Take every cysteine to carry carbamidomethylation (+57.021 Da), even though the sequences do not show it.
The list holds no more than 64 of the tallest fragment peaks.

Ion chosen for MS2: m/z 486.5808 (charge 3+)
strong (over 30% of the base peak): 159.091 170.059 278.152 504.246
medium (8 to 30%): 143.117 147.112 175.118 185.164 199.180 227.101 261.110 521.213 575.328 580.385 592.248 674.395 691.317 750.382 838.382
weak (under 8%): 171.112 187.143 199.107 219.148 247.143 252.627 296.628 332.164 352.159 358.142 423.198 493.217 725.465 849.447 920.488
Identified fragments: 504.246 y(4); 278.152 y(2); 159.091 immonium W; 227.101 int. PE; 147.112 y(1); 750.382 y(6); 143.117 int. AV-CO; 219.148 int. VF-CO; 171.112 int. AV; 352.159 int. DVH; 423.198 int. DVHA; 849.447 y(7); 199.107 int. PE-CO; 358.142 int. PEM; 920.488 y(8); 247.143 int. VF; 252.627 y(4)²⁺
What it could be: {"WDVHAVFVPEMK": "very strong, 99%"}
Mods: none; Intensity explained: 59%; Bond coverage: 6 of 11; Observed mass: 1456.721 Da

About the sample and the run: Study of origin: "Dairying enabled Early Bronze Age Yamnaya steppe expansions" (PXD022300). Recorded for this sample: organism: Homo sapiens; material: dental calculus (ancient). The proteins underwent trypsin digestion. Which instrument? Q Exactive HF.